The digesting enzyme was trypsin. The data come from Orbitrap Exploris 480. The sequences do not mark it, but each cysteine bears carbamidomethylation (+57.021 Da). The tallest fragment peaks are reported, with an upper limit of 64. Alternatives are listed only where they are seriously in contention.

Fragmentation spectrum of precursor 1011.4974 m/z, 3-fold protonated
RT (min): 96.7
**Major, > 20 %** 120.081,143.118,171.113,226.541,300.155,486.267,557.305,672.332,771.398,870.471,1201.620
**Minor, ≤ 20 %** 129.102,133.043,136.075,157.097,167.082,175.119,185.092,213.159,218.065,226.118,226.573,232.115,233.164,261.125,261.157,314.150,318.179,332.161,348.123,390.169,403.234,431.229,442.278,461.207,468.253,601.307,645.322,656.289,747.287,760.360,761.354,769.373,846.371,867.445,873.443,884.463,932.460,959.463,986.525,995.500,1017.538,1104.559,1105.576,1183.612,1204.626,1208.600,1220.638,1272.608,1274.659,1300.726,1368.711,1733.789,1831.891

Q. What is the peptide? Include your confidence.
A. GLEIM(+15.99)EALIGHTSGFCVPSFVVDAPAGGGK, probability 99%

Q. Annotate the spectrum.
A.
261.157  y3
318.179  y4
486.267  y6
557.305  y7
672.332  y8
771.398  y9
870.471  y10
1017.538  y11
1104.559  y12
1201.620  y13
601.307  y13++
171.113  b2
300.155  b3
760.360  b7
873.443  b8
986.525  b9
1831.891  b17
129.102  y1-H2O
1183.612  y13-H2O
143.118  a2
157.097  internal PS-CO
167.082  internal PS-H2O
185.092  internal PS
226.118  internal PAG
261.125  internal IM(+15.99)
314.150  internal PSF-H2O
332.161  internal PSF
348.123  internal M(+15.99)EA
390.169  internal EIM(+15.99)
431.229  internal VPSF
461.207  internal IM(+15.99)EA
645.322  internal PSFVVD
120.081  imm F
133.043  imm C(cam)

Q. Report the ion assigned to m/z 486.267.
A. m/z 486.267, ion y6, the last 6 residues (PAGGGK), charge 1+.

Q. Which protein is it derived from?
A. L-lysine 2,3-aminomutase (Ferpe_0541, H9UAY6), residues 310 to 339.

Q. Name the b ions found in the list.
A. b2, b3, b7, b8, b9 and b17.

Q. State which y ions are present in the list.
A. y3, y4, y6, y7, y8, y9, y10, y11, y12 and y13.